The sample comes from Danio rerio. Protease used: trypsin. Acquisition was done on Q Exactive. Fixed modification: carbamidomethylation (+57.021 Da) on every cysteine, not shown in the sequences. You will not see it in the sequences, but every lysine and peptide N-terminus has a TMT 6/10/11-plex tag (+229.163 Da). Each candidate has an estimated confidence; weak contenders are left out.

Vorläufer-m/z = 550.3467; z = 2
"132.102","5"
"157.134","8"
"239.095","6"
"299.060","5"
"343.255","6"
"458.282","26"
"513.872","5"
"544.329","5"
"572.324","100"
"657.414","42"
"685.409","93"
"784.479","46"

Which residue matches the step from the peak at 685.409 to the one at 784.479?
The gap amounts to 99.070; the matching residue is valine (V) at residue mass 99.068.

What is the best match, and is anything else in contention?
LDNLVAIL (99%)

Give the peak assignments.
132.102: y1; 343.255: b1; 458.282: b2; 544.329: a3; 572.324: b3; 657.414: a4; 685.409: b4; 784.479: b5